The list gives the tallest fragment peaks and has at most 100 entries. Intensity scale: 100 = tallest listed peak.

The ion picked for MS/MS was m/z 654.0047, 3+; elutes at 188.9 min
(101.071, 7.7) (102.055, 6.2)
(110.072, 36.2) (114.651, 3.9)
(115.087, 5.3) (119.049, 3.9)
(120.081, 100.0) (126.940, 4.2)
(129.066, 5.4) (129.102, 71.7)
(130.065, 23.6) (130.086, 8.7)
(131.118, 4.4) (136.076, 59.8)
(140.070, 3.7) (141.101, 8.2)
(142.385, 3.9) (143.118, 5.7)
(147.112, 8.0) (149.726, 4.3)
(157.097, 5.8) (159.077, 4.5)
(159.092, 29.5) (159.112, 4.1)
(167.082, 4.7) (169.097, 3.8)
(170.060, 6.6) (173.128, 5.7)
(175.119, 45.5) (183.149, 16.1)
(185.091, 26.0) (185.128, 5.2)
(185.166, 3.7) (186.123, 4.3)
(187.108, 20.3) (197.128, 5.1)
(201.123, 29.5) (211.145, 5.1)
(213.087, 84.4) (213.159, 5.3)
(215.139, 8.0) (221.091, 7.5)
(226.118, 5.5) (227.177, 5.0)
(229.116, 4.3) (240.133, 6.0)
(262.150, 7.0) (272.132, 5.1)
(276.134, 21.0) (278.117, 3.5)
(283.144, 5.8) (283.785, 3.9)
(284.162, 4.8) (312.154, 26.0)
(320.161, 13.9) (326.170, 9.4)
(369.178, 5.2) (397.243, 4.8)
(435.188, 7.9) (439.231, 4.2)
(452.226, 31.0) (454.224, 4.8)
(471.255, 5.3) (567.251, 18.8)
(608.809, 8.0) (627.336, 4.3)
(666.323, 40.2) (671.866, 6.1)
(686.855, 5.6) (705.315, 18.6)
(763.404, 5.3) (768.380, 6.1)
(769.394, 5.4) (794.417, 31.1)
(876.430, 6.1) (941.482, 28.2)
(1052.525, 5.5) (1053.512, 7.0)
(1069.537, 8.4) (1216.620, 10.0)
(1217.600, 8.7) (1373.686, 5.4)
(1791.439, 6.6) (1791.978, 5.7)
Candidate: LPDVYGVFQFKVDYNR (prob. 99%)
Molecular formula: C93H134N22O25
Theoretical neutral mass: 1958.9890 Da
Cleavages seen: 12 of 15
Source protein: Dolichyl-diphosphooligosaccharide--protein glycosyltransferase 48 kDa subunit (DDOST, P39656)
Location: 381-396
Species: Homo sapiens
Measured neutral mass: 1958.992 Da
Order not shown by the fragments: L1-P2, G6-V7, Y14-N15
Peaks accounted for: {"immonium Q": 101.07, "immonium F": 120.08, "immonium Y": 136.08, "y1": 175.12, "a2": 183.15, "b2": 211.15, "y2-NH3": 272.13, "PDV internal": 312.15, "VYG internal": 320.16, "b3": 326.17, "DVYG internal": 435.19, "y3": 452.23, "y4": 567.25, "y9++": 608.81, "y5": 666.32, "y11++": 686.86, "y12++": 768.38, "y6": 794.42, "y7": 941.48, "y8-NH3": 1052.53, "y8": 1069.54, "y9": 1216.62}

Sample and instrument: Organism of origin: Homo sapiens. Sample details: material: fibroblast cells; treatment: interleukin 1-beta; extract: nuclear protein fraction; method: data-dependent LC-MS/MS, Q Exactive, label-free. Proteins were proteolysed with trypsin. MS2 fragmentation method: HCD.